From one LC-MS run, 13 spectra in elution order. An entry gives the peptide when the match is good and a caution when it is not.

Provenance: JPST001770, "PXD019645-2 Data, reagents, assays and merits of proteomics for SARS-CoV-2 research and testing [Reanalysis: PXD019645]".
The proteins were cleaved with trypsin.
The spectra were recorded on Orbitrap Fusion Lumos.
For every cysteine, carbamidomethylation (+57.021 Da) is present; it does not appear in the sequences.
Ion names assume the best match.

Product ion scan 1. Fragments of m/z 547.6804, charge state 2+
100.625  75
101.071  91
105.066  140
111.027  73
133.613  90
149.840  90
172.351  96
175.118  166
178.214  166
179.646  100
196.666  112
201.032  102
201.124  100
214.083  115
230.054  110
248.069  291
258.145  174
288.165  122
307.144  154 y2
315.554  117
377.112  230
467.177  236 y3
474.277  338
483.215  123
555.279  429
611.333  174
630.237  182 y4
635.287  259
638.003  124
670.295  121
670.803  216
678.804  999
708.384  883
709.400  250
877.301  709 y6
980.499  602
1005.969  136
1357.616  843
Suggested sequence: GCSCYCCK (prob. 90%)

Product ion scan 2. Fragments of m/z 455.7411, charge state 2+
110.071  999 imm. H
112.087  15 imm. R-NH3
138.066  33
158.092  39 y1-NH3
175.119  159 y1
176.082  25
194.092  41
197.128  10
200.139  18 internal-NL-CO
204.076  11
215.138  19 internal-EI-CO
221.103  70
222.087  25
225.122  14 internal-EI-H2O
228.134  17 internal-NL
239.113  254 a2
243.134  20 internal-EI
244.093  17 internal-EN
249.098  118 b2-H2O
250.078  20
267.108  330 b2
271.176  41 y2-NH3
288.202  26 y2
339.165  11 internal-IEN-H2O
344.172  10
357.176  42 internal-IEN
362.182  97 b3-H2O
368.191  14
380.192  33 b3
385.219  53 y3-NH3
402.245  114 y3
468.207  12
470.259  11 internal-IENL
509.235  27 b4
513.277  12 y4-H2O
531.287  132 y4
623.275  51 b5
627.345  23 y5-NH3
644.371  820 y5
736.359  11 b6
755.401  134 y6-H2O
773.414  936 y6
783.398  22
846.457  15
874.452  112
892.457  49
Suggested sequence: HEIENLR (prob. 50%) / HELENLR (prob. 50%)
Leucine and isoleucine cannot be told apart here.

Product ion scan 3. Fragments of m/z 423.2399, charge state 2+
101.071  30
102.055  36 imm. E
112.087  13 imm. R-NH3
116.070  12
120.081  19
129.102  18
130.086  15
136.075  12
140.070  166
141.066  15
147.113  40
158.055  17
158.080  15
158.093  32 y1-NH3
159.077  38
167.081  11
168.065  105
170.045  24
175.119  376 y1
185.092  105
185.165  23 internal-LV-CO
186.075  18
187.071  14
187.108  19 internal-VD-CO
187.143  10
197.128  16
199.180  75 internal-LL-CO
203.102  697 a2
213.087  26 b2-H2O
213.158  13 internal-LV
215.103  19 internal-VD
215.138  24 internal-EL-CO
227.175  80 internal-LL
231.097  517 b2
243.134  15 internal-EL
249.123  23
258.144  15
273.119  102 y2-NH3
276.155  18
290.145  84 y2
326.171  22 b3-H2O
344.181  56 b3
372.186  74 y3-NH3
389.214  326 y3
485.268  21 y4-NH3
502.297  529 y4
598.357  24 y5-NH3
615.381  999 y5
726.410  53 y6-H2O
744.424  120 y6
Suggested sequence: TELLVDR (prob. 99%)

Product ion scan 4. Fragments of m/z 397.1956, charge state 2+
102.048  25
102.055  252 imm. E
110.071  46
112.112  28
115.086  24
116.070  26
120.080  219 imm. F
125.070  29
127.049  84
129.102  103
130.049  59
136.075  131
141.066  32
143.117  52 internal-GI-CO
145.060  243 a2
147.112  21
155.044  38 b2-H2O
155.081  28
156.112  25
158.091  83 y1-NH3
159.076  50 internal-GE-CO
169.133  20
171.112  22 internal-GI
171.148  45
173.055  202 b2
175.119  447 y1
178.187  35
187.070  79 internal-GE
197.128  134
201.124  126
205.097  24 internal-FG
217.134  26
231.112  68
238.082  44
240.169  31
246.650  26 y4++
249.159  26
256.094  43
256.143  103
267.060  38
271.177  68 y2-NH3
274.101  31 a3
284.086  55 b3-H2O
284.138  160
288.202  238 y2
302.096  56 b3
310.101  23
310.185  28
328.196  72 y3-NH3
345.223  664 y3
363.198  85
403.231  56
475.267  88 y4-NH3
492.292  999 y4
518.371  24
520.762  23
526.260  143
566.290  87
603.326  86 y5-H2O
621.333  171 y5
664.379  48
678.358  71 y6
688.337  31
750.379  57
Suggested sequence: DGEFGIR (prob. 99%)

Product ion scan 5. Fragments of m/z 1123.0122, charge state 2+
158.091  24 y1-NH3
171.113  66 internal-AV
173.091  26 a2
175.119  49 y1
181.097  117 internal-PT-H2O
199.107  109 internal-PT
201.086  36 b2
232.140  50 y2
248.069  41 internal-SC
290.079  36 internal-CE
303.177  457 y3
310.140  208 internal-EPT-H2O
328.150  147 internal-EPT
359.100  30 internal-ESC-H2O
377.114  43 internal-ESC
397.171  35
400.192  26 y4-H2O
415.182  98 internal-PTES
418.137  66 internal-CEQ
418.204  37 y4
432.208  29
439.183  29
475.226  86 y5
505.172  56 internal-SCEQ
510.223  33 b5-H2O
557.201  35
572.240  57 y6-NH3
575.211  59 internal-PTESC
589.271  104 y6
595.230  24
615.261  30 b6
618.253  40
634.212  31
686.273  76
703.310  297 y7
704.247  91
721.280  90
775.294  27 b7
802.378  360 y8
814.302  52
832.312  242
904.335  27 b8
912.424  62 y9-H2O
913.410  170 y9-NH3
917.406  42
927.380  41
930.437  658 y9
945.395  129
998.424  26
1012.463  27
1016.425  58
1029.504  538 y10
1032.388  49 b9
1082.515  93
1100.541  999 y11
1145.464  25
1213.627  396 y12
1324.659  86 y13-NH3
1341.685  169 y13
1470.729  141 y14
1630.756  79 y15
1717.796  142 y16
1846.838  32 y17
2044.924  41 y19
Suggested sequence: AEPTESCEQIAVQVNNGDAGR (prob. 99%)

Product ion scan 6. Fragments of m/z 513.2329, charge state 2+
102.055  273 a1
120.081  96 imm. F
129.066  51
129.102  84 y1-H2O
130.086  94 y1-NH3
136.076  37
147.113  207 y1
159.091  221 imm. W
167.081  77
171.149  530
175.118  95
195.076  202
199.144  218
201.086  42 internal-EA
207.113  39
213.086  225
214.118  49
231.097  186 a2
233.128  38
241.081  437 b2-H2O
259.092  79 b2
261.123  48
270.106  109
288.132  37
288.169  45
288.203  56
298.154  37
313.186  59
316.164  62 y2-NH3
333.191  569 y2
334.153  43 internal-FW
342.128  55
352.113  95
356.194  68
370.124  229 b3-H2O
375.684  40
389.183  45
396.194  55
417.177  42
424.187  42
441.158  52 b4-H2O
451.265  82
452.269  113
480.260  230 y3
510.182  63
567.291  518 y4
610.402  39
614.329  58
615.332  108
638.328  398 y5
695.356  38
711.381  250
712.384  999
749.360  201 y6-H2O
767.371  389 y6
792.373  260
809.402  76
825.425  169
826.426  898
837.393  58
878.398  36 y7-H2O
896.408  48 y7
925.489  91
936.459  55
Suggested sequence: EEEASFWK (prob. 99%)

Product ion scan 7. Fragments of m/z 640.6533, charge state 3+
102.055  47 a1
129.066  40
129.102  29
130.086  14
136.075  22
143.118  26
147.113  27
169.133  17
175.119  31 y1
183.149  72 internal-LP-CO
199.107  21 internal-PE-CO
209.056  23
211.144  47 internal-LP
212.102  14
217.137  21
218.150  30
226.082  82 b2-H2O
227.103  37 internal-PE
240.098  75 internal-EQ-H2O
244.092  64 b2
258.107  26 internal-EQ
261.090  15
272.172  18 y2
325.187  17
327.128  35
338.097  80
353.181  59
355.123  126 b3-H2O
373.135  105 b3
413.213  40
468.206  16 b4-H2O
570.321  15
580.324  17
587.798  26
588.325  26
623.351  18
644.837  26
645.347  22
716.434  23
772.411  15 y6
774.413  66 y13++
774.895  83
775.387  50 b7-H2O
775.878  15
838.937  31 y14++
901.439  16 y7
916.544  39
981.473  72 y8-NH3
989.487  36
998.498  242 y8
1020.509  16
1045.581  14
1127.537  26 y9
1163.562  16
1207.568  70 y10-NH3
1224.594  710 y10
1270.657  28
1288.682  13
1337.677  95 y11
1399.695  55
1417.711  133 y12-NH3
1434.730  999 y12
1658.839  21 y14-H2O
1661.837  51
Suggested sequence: ENELPLPEPEEQSRPR (prob. 99%)

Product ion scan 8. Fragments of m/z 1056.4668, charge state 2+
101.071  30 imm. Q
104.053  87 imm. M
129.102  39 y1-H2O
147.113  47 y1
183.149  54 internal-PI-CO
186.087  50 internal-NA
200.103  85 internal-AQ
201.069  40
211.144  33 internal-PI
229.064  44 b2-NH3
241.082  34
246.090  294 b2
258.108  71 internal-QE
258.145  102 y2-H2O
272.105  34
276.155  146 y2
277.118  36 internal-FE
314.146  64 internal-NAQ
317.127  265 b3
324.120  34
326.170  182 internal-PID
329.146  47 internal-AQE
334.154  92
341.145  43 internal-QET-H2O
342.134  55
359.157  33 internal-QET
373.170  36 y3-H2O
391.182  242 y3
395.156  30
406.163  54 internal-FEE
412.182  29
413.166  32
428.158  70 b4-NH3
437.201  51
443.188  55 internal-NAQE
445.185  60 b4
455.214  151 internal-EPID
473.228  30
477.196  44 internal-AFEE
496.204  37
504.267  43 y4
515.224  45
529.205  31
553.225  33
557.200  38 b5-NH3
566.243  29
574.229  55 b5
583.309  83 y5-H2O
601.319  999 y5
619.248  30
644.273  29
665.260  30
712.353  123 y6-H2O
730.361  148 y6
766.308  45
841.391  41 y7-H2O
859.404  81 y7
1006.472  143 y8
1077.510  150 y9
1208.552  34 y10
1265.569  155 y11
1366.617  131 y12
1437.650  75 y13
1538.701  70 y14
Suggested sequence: MNAQETATGMAFEEPIDEK (prob. 99%)

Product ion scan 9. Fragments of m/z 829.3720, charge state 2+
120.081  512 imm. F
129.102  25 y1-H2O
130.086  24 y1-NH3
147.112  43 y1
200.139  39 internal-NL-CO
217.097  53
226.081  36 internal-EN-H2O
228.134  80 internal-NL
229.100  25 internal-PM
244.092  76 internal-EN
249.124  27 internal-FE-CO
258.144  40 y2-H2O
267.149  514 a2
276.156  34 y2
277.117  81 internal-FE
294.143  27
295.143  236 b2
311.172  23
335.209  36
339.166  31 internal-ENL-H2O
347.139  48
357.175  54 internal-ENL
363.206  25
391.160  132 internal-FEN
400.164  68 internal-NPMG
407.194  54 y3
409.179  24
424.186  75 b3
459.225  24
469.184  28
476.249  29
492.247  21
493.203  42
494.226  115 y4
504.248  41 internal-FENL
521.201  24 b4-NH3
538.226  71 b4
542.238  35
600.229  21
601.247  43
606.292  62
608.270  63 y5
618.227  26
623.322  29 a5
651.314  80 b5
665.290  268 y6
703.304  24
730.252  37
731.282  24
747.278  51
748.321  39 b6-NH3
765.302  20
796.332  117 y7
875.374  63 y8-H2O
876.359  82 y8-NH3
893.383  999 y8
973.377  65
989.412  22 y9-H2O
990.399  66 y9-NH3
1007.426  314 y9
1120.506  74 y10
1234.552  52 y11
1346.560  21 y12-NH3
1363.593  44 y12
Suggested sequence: FFENLNPMGNSMEK (prob. 99%)

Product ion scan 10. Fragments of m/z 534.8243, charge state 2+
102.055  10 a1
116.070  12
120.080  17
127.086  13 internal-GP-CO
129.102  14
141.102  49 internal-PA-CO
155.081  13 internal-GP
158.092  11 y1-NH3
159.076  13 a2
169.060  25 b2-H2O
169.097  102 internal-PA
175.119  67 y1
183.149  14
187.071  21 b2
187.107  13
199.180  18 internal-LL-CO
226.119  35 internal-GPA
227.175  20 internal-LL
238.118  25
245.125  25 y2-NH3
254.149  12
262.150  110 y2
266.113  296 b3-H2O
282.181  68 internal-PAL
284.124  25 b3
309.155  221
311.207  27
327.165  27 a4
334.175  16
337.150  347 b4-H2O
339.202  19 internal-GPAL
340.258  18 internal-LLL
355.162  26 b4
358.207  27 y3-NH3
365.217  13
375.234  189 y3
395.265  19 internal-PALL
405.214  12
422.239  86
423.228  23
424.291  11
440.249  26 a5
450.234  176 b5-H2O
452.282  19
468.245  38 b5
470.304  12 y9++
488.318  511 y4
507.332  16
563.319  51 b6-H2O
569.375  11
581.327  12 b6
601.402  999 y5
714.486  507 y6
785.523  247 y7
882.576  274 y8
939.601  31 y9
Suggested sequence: EGPALLLLSR (prob. 99%)

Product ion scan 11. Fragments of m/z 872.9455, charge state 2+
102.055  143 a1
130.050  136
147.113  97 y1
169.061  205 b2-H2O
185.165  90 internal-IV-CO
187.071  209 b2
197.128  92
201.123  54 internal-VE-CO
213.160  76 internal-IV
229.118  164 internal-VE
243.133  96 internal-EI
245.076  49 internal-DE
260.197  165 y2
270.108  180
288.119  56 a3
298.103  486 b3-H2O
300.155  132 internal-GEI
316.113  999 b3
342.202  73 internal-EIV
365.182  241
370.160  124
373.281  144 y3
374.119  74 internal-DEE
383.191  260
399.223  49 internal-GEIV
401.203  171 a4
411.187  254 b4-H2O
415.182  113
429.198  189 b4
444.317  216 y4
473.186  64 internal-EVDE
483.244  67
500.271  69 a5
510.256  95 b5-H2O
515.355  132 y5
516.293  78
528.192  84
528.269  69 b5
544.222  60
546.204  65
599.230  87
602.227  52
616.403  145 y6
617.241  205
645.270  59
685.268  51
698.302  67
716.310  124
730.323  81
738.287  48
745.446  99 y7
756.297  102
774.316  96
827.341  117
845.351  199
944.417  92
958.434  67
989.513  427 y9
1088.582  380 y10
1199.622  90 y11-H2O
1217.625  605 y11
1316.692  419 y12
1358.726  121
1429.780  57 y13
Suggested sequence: EGEIVEVDEETAAILK (prob. 99%)

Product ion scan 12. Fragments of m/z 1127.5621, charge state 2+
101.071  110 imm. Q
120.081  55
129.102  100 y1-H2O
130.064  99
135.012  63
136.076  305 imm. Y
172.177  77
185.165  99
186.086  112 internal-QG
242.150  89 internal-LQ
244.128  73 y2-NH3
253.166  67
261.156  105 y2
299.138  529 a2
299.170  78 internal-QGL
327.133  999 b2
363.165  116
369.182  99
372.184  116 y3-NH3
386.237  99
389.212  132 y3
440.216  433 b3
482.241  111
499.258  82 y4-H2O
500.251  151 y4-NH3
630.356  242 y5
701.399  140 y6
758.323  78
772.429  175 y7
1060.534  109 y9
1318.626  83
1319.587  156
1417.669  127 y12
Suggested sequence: YYLVQGLVEECQAALQQNK (prob. 99%)

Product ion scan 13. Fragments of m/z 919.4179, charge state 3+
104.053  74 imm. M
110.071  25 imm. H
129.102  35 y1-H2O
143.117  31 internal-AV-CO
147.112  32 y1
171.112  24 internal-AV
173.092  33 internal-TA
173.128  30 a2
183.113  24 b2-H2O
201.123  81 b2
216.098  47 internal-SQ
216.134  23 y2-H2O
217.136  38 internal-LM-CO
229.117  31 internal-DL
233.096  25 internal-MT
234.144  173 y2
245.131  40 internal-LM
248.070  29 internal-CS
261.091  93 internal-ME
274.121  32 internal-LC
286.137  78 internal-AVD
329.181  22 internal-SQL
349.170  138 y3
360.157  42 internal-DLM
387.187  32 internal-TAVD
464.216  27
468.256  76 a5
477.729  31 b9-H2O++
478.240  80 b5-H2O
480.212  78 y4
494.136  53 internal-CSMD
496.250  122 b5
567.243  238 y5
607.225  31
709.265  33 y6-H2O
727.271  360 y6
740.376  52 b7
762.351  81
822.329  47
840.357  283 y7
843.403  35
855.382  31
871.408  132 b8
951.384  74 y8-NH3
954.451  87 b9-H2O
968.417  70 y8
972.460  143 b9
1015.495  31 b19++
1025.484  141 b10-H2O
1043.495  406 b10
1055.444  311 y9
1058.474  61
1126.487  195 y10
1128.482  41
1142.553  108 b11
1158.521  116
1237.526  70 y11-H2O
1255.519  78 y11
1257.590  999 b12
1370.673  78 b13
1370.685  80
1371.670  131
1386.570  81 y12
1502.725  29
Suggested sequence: VTASHPFMTAVDLMEASQLCSMDSK (prob. 99%)